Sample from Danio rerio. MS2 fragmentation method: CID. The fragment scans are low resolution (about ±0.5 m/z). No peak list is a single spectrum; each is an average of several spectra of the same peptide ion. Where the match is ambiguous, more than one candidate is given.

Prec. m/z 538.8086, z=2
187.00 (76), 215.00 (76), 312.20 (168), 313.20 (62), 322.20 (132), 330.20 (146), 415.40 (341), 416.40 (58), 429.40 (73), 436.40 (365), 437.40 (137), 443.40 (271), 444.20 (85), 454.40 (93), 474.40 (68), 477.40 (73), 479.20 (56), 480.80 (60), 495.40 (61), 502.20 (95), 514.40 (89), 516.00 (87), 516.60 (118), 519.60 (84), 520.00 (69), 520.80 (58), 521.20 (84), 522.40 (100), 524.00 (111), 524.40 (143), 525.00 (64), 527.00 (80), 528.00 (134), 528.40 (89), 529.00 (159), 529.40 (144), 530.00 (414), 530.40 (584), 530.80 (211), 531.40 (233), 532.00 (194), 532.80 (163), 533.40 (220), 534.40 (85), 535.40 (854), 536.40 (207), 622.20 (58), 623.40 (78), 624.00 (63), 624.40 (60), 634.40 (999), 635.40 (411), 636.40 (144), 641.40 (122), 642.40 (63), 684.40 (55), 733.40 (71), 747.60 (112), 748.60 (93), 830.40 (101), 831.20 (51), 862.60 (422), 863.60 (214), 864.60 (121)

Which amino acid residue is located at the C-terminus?
Arginine [R].

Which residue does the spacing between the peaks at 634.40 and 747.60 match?
A difference of 113.20 is observed; it matches leucine or isoleucine (L/I), residue mass 113.08.

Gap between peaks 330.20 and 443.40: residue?
The two peaks differ by 113.20; this matches leucine or isoleucine (L/I), residue mass 113.08.

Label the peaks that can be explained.
b3-H2O (312.20) | y2 (322.20) | b3 (330.20) | y3 (436.40) | y3 isotope (437.40) | b4 (443.40) | b4 isotope (444.20) | b5-H2O (524.40) | precursor-H2O²⁺ (530.00) | y4 (535.40) | y4 isotope (536.40) | b6-H2O (623.40) | y5 (634.40) | y5 isotope (635.40) | b6 (641.40) | b6 isotope (642.40) | y6 (747.60) | y7 (862.60) | y7 isotope (863.60)

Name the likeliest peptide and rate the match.
LTDIVVNFR (confident)

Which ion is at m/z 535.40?
The peak at m/z 535.40 is y4: the last 4 residues (VNFR), charge 1+.

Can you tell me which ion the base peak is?
The peak at m/z 634.40 is the ion y5, which here means the last 5 residues (VVNFR), charge 1+.

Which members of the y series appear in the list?
y2, y3, y4, y5, y6 and y7.

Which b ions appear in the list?
b3, b4 and b6.